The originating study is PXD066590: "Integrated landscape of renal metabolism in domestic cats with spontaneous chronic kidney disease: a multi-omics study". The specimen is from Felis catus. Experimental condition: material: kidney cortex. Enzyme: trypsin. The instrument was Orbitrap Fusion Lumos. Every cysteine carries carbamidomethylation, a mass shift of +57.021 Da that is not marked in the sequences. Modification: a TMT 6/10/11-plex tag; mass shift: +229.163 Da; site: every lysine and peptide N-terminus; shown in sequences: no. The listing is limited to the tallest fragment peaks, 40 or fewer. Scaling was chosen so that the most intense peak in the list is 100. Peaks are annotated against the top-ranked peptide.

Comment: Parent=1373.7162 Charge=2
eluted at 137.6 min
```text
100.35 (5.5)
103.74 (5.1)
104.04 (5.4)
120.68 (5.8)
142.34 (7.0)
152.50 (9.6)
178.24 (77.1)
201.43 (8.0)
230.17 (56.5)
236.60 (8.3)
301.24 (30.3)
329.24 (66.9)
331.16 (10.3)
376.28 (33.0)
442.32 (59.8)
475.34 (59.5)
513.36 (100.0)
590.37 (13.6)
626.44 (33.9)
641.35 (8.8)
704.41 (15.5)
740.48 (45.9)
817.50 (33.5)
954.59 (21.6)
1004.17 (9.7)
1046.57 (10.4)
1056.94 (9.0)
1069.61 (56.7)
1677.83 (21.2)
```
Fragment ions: 376.28 y1+ +K, 475.34 y2+ +V, 590.37 y3+ +D, 704.41 y4+ +N, 817.50 y5+ +I, 1046.57 y7+ +ND, 1677.83 y13+, 329.24 b1+ +V, 442.32 b2+ +I, 513.36 b3+ +A, 626.44 b4+ +I, 740.48 b5+ +N, 954.59 b7+ +VD, 1069.61 b8+ +D, 301.24 a1+, 230.17 whole tag
Peptide call: VIAINVDDPDAANYNDINDVK
Match probability: 99%
Calculated monoisotopic mass: 2745.4227 Da | Intensity explained: 80% | Bond coverage: 13 of 20 | Source protein: inorganic diphosphatase (PPA1, A0ABI7YW96) | Residues whose order the peaks leave open: V6-D7, P9-Y14, N15-D16